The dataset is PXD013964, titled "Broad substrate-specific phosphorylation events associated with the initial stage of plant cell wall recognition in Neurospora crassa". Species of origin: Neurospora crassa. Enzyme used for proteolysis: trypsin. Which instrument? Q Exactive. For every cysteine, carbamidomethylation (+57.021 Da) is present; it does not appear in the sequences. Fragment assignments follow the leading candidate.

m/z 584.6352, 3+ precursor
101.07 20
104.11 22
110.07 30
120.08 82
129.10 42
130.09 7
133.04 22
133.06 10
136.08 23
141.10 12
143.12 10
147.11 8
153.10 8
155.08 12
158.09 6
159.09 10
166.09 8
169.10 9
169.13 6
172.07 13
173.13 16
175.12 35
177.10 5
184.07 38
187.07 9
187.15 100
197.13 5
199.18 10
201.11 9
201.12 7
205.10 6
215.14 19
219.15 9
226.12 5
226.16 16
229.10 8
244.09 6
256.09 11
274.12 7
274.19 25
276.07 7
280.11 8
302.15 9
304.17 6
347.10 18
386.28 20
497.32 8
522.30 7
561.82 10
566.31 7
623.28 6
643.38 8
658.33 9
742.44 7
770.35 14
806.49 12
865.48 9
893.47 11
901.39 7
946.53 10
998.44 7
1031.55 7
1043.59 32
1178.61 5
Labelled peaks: 175.12 y1, 274.19 y2, 1031.55 y9, 1178.61 y10, 172.07 b2, 158.09 y1-NH3, 120.08 F immonium
Match: GNVGFVFTNGDLKEVR
Match confidence: 0.90
Modified residues: none; Elemental formula: C78H122N22O24; Theoretical neutral mass: 1750.9002 Da; Mass error: -9.4 ppm; Matched intensity: 18%; Backbone bonds with an ion: 5 of 15; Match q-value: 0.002; Protein match: Large ribosomal subunit protein uL10 (p0, Q96TJ5); Protein's organism: Neurospora crassa; Neutral mass: 1750.884 Da